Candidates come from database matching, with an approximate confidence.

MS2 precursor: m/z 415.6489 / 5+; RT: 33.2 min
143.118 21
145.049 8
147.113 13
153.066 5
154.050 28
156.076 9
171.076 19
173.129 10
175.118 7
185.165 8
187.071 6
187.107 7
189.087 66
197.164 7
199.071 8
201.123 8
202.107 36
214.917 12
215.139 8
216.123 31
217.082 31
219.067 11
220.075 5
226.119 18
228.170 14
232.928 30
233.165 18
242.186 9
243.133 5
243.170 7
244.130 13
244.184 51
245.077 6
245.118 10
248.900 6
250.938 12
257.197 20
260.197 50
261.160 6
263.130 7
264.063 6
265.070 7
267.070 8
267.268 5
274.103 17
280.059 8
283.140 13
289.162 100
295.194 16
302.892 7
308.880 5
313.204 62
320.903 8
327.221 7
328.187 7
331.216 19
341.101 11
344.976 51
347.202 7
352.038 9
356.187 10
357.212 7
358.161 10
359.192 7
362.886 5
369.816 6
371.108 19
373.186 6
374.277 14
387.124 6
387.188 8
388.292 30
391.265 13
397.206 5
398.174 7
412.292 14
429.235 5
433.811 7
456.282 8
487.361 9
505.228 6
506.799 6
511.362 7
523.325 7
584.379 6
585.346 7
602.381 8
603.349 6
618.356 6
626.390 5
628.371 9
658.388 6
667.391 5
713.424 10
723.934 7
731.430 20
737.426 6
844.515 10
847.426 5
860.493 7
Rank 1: LSEGLKLVDKFLEDVKKL (high, 99%)
PTMs: none
Error: -0.2 ppm
Explained intensity: 20%
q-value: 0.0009
Organism: Homo sapiens
Precursor neutral mass: 2073.208 Da
Stretches of unproven order: L1-S2, E3-G4, L5-K6, V8-F11, K17-L18
Explained peaks:
173.129,a2
201.123,b2
242.186,y2-H2O
243.170,y2-NH3
244.184,y4++
260.197,y2
357.212,y6-H2O++
359.192,a4
387.188,b4
388.292,y3
487.361,y4
584.379,y5-H2O
602.381,y5
628.371,b6
658.388,y11-H2O++
667.391,y11++
713.424,y6-H2O
723.934,y12++
731.430,y6
844.515,y7

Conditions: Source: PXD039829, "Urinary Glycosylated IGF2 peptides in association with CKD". The origin of the sample is Homo sapiens. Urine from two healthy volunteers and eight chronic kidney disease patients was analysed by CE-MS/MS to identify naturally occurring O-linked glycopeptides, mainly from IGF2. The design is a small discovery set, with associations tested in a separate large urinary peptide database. Sample conditions: material: urine; method: CE-MS/MS, Orbitrap Velos, positive mode, HCD. Digestion: none; peptides measured without protease treatment.